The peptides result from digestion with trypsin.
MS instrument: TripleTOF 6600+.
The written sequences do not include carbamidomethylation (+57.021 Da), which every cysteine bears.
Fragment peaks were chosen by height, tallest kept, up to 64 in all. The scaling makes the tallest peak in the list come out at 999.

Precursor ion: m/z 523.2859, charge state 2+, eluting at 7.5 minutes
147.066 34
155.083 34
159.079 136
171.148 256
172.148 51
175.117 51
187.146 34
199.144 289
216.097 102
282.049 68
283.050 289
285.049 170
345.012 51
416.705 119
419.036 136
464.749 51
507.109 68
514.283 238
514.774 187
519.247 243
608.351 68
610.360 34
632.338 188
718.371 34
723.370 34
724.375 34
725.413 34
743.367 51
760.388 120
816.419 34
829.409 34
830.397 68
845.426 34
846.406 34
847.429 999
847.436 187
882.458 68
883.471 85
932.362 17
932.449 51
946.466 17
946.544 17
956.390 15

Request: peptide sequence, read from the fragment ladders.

The precursor is at m/z 523.2859, its charge is 2+, and its neutral mass is 1044.557 Da.

y series read C-terminus first; origin at water plus a proton (19.018):
y1 175.117: +156.099 = R
y 519.247: +344.130 = an unassigned stretch
y 632.338: +113.091 = L/I
y 760.388: +128.050 = Q
y 847.429: +87.041 = S
Beyond the last y ion, up to the whole peptide (MH+): 198.14 = a mass that would fit V + V

Sequence with mass gaps: (198.14 Da)SQL(344.130 Da)R. L stands for leucine or isoleucine, which have the same mass.

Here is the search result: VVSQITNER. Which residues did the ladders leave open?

VV accounts for the 198.14 gap (calc. 198.137).
TNE accounts for the 344.130 gap (calc. 344.133).
Its calculated mass is 1044.556 Da, and the precursor gives 1044.557.

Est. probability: 99%
Fragment assignments:
171.15,a_2
175.12,y_1
199.14,b_2
216.10,int(SQ)
464.75,y_8-H2O++
514.28,prec-H2O++
514.77,prec-NH3++
519.25,y_4
610.36,b_6-H2O
632.34,y_5
743.37,y_6-NH3
760.39,y_6
829.41,y_7-H2O
830.40,y_7-NH3
847.43,y_7